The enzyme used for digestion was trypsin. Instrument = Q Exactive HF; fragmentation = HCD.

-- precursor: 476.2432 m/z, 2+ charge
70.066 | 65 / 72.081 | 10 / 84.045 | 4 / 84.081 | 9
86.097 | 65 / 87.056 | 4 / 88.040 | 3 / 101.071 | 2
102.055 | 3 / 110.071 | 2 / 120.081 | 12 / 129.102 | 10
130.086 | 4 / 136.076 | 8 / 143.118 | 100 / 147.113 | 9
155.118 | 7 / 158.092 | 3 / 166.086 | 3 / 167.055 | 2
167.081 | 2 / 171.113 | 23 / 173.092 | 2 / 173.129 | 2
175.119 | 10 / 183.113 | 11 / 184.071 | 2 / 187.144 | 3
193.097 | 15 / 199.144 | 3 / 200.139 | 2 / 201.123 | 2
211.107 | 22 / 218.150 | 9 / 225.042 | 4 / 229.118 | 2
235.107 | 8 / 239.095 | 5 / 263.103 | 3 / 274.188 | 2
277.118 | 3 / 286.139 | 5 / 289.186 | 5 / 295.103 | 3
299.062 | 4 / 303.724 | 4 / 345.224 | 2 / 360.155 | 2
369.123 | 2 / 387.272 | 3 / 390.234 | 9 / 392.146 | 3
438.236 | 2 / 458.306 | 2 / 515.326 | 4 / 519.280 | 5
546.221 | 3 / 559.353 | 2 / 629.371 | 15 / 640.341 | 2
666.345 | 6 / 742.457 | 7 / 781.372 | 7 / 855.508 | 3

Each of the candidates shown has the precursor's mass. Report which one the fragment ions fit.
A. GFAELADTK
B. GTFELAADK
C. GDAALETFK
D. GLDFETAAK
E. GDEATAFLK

Choice D (GLDFETAAK). Matching the b and y ions to the spectrum gives 1 for A, 1 for B, 1 for C, 9 for D and 1 for E.

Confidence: 99%
Annotated peaks: 147.113 -> y_1 | 218.150 -> y_2 | 289.186 -> y_3 | 390.234 -> y_4 | 519.280 -> y_5 | 666.345 -> y_6 | 781.372 -> y_7 | 171.113 -> b_2 | 286.139 -> b_3 | 129.102 -> y_1-18 | 130.086 -> y_1-17 | 200.139 -> y_2-18 | 201.123 -> y_2-17 | 143.118 -> a_2 | 173.092 -> int(TA) | 229.118 -> int(LD) | 235.107 -> int(DF-28) | 263.103 -> int(DF) | 277.118 -> int(FE) | 392.146 -> int(DFE) | 84.045 -> E-18 immonium | 84.081 -> K-17 immonium | 86.097 -> L/I immonium | 88.040 -> D immonium | 102.055 -> E immonium | 120.081 -> F immonium